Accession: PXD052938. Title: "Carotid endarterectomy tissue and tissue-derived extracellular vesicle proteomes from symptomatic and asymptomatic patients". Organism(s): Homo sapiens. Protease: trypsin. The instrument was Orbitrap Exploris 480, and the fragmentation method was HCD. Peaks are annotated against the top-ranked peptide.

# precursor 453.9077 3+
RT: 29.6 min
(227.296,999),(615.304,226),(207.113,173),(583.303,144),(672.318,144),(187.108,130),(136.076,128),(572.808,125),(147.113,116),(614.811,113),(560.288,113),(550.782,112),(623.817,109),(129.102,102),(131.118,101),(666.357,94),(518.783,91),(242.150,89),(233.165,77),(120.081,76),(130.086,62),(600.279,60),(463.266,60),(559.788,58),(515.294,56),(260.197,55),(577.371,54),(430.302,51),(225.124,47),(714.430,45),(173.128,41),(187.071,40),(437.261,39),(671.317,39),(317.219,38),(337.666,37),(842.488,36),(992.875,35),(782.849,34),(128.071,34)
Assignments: 120.081 immonium F, 129.102 y1-H2O, 130.086 y1-NH3, 147.113 y1, 225.124 b2-NH3, 242.150 b2, 260.197 y2, 317.219 y3, 430.302 y4, 550.782 y9-H2O^2, 559.788 y9^2, 577.371 y5, 614.811 y10-H2O^2, 615.304 y10-NH3^2, 623.817 y10^2, 714.430 y6, 842.488 y7
Possible peptides:
1) IQEM[Oxidation]QHFLGLK - very strong
Mods: oxidation on M4
Elemental formula: C61H98N16O17S
Theoretical neutral mass: 1358.7017 Da
Explained intensity: 33%
Bond coverage: 9 of 10
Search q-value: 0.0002
Taxon: Homo sapiens
Residues whose order the peaks leave open: E3-M4